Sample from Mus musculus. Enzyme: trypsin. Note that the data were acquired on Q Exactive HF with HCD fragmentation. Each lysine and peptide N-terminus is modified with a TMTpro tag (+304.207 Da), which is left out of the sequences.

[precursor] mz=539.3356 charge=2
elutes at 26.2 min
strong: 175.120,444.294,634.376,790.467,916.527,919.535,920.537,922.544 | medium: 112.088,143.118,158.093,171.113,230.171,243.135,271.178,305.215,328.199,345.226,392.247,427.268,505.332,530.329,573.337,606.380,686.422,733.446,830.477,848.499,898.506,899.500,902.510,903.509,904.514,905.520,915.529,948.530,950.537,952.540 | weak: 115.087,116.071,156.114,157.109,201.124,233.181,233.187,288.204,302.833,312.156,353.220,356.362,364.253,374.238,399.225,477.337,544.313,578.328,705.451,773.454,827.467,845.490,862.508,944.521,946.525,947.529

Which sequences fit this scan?
SLEVGIR
Match confidence: 99%
Not ruled out: -

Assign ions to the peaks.
112.088 -> imm. R-NH3, 143.118 -> int(GI-CO), 157.109 -> y1-H2O, 158.093 -> y1-NH3, 171.113 -> int(GI), 175.120 -> y1, 243.135 -> int(LE), 271.178 -> y2-NH3, 288.204 -> y2, 305.215 -> whole tag, 328.199 -> y3-NH3, 345.226 -> y3, 364.253 -> a1, 392.247 -> b1, 399.225 -> int(LEVG), 427.268 -> y4-NH3, 444.294 -> y4, 477.337 -> a2, 505.332 -> b2, 530.329 -> precursor-H2O^2, 573.337 -> y5, 606.380 -> a3, 634.376 -> b3, 686.422 -> y6, 705.451 -> a4, 733.446 -> b4, 790.467 -> b5

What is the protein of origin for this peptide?
Leydig cell tumor 10 kDa protein homolog (D8Ertd738e, Q8R1F0), residues 49 to 55.